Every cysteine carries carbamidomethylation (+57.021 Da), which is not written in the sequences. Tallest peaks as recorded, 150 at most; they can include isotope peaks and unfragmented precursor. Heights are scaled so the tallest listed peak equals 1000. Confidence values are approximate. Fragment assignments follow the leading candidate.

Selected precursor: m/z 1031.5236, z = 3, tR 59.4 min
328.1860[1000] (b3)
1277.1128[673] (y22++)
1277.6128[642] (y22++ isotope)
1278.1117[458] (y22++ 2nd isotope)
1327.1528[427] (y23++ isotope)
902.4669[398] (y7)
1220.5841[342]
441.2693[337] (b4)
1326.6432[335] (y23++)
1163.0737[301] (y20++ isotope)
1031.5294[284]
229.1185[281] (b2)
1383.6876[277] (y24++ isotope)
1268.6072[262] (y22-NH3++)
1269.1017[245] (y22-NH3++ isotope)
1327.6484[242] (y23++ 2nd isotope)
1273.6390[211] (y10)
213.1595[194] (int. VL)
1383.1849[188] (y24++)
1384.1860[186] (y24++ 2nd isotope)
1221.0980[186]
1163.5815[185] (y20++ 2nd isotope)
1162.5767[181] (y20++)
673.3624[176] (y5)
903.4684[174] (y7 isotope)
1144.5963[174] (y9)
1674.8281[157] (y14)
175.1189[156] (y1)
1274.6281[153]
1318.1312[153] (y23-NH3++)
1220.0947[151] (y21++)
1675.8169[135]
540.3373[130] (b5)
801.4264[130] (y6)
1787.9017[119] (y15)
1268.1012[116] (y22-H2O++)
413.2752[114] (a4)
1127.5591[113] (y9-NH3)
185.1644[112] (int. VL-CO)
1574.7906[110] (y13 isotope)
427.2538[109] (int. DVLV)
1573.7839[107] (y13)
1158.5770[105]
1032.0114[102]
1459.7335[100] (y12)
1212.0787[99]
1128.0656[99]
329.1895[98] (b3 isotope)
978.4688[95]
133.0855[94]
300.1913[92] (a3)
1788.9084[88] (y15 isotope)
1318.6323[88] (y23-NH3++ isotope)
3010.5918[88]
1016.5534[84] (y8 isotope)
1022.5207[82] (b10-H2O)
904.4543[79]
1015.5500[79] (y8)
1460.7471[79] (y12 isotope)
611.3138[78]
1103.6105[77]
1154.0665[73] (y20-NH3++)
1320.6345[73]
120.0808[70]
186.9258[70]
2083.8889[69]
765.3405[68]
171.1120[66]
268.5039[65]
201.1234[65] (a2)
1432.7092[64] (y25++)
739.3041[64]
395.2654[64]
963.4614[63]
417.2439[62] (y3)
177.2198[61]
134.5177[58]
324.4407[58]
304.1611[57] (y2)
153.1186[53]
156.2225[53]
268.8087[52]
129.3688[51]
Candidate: LDVLVNN(deam)AAEQHLTNSVEEITQQQLER
Reliability: moderate
Other contenders: LDVLVNNAAEQ(deam)HLTNSVEEITQQQLER (very weak)
The doubt is over which residue is modified.
From protein: Uncharacterized protein (LOC100809384, A0A0R0J965)
Location: 153-179
Neutral mass: 3091.549 Da

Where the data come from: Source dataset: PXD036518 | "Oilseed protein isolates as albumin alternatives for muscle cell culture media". Sample details: organism: Glycine max; material: soybean protein isolate; extract: alkaline extraction, acid precipitation, soluble at pH 7.2, ultrafiltration 3 kDa. Enzymatic digestion was performed using trypsin. Peptides were fragmented with HCD and the spectra were recorded on Orbitrap Exploris 480.